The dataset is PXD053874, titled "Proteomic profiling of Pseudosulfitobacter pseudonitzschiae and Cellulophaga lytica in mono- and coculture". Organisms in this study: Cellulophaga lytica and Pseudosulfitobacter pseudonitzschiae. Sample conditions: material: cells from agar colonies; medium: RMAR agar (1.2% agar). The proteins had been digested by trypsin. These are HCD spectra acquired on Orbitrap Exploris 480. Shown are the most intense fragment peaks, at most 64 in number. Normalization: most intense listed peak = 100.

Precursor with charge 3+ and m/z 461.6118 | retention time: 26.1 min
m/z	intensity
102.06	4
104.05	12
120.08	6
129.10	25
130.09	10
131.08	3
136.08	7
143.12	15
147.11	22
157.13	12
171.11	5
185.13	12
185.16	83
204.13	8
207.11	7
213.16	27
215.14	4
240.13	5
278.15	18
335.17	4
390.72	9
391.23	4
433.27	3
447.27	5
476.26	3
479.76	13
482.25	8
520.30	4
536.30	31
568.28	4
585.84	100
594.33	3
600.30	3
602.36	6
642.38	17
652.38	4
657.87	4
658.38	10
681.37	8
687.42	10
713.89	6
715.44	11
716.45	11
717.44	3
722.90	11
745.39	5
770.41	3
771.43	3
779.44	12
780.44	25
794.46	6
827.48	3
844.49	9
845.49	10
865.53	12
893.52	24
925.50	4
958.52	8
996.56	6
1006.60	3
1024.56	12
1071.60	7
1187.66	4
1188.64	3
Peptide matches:
#1 VIVLGRPEQIMK, 0.99
Mods: none
Share of listed intensity explained: 55%
Source protein: TrkA-N domain protein (Celly_0538, F0RA44)
Residues: 318-329
Protein's organism: Cellulophaga lytica
Measured neutral mass: 1381.814 Da
Order taken from the database: G5-R6, P7-I10
Peak identities: 102.06 is imm. E; 104.05 is imm. M; 129.10 is y1-H2O; 130.09 is y1-NH3; 143.12 is LG-CO internal; 147.11 is y1; 171.11 is LG internal; 185.16 is a2; 213.16 is b2; 278.15 is y2; 479.76 is y8(2+); 536.30 is y9(2+); 585.84 is y10(2+); 642.38 is y11(2+); 745.39 is y6; 958.52 is y8; 1071.60 is y9